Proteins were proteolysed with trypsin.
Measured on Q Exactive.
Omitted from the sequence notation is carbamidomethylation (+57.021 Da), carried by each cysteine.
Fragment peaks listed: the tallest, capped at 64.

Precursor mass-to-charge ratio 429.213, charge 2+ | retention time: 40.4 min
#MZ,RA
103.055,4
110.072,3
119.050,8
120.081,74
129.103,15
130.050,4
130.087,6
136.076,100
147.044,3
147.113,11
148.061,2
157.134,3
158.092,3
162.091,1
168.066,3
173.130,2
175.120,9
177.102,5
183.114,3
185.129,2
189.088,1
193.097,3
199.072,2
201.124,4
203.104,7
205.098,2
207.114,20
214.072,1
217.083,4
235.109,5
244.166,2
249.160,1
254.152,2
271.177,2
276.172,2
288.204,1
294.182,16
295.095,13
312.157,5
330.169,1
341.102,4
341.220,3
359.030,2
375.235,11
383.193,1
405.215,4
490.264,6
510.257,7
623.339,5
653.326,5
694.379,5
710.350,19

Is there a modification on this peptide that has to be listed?
Nope.

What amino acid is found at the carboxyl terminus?
Residue: arginine (R).

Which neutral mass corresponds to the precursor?
The m/z less the proton mass (1.00728), all multiplied by 2, is 856.411 Da.

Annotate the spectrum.
175.120 y1 +R
288.204 y2 +L
375.235 y3 +S
490.264 y4 +D
653.326 y5 +Y
710.350 y6 +G
205.098 b2 +FG
158.092 y1-NH3
271.177 y2-NH3
177.102 a2
173.130 internal SL-CO
183.114 internal SL-H2O
201.124 internal SL
120.081 imm F
136.076 imm Y

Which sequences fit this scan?
FGYDSLR
Match confidence: firm, 99%
Could also be: none close

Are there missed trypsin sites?
Count: 0.

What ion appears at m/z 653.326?
Peak m/z 653.326 -> y5: the last 5 residues (YDSLR), charge 1+.